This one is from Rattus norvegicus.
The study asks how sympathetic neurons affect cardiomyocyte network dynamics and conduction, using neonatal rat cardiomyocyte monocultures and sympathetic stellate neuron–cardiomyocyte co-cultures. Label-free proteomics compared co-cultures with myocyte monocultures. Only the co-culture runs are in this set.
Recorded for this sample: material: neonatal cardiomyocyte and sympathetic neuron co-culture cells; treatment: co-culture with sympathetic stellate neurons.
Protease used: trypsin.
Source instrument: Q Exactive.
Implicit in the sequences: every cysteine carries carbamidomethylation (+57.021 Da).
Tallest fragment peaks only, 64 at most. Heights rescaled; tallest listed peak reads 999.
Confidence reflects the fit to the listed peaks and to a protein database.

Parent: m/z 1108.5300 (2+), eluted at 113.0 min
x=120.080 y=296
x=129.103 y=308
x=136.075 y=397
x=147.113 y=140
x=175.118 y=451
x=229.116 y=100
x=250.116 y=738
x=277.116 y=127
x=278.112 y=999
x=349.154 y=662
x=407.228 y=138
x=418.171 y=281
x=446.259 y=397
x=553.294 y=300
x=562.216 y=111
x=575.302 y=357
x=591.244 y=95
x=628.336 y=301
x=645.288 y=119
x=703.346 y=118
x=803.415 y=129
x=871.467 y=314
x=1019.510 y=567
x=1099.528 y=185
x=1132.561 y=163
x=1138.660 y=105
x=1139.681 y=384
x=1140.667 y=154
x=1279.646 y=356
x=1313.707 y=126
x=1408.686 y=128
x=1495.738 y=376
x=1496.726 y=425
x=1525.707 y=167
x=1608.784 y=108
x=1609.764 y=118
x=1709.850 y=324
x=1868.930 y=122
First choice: NYASATLSEFLSEEVEAEVK, 99%
Mods: none | Chemical formula: C97H150N22O37 | Monoisotopic mass: 2215.0532 Da | Error: -3.5 ppm | Cleavages seen: 12 of 19 | Protein match: Nucleolar protein 58 (Nop58, Q9QZ86) | Protein positions: 216-235 | Observed mass: 2215.045 Da
Peak annotations: {"b2": 278.112, "a2": 250.116, "b3": 349.154, "Y immonium": 136.075, "y4": 446.259, "y13": 1495.738, "y5": 575.302, "y11": 1279.646, "y15": 1709.850, "y1-H2O": 129.103, "F immonium": 120.080, "b4-H2O": 418.171, "precursor-H2O++": 1099.528, "y10": 1132.561, "y1": 147.113, "y7": 803.415, "y12": 1408.686, "b7-H2O": 703.346, "y14": 1608.784, "int EV": 229.116, "b6-NH3": 591.244}